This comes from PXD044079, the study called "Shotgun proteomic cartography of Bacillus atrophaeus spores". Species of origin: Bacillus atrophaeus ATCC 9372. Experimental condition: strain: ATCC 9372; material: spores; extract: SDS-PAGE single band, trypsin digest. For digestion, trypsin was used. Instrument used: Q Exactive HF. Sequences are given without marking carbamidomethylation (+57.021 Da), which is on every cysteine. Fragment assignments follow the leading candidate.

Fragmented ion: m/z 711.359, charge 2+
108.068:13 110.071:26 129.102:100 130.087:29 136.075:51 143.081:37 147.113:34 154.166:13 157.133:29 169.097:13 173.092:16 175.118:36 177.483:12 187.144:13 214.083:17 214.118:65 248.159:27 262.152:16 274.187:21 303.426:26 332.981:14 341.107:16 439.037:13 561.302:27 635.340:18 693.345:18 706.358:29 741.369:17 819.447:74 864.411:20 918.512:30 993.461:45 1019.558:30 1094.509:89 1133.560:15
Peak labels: y1-H2O+ (129.102), y1-NH3+ (130.087), y1+ (147.113), b3-H2O+ (214.083), y2+ (248.159), y6+ (706.358), y7+ (819.447), y8+ (918.512), y9+ (1019.558)
ID: GSSGNTVLSELETK
Estimated confidence: 90%
Competing matches: none in contention
PTMs: none; Molecular formula: C58H100N16O25; Calculated monoisotopic mass: 1420.7046 Da; Explained intensity: 35%; Bond coverage: 6 of 13; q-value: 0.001; Source protein: DUF4097 domain-containing protein (BATR1942_14475, A0ABM5M0Q7); Residues: 167-180